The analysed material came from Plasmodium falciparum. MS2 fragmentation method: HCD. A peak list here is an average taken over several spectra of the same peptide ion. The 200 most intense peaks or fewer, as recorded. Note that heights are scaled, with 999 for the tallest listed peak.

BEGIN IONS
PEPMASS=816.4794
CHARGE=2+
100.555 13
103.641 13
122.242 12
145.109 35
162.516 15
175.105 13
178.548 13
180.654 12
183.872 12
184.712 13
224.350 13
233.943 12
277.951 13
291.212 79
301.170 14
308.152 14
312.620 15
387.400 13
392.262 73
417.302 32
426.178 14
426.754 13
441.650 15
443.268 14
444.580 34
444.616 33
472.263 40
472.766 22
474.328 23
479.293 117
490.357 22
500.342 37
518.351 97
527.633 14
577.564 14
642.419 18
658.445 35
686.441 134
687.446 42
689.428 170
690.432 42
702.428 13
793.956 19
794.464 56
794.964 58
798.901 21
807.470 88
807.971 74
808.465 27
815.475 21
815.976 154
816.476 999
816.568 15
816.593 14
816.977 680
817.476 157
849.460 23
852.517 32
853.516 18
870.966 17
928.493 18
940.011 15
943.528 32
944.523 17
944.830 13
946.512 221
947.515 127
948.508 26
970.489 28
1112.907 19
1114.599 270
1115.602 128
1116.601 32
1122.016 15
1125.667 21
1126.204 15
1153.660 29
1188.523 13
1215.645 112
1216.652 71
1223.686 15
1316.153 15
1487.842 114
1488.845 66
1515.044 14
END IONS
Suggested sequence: (+144.10)-K(+144.10)TPAPC(+57.02)PLSTK(+144.10) (prob. 99%)
Chemical formula: C64[13C]9H126N17[15N]3O19S
Monoisotopic mass: 1630.9442 Da
Residues the ladder does not order: P3-A4, P7-L8
Interpreted peaks:
| m/z | ion |
|---|---|
| 145.109 | tag ion |
| 291.212 | y1 |
| 392.262 | y2 |
| 417.302 | b1 |
| 426.178 | internal PAPC(+57.02) |
| 472.263 | b6++ |
| 472.766 | b6++ M+1 |
| 479.293 | y3 |
| 490.357 | a2 |
| 500.342 | b2-H2O |
| 518.351 | b2 |
| 658.445 | a4 |
| 686.441 | b4 |
| 687.446 | b4 M+1 |
| 689.428 | y5 |
| 690.432 | y5 M+1 |
| 807.470 | prec-H2O++ |
| 807.971 | prec-H2O++ M+1 |
| 808.465 | prec-H2O++ M+2 |
| 816.476 | prec++ |
| 816.977 | prec++ M+1 |
| 817.476 | prec++ M+2 |
| 849.460 | y6 |
| 928.493 | y7-H2O |
| 943.528 | b6 |
| 944.523 | b6 M+1 |
| 946.512 | y7 |
| 947.515 | y7 M+1 |
| 948.508 | y7 M+2 |
| 1114.599 | y9 |
| 1115.602 | y9 M+1 |
| 1116.601 | y9 M+2 |
| 1125.667 | a8 |
| 1153.660 | b8 |
| 1215.645 | y10 |
| 1216.652 | y10 M+1 |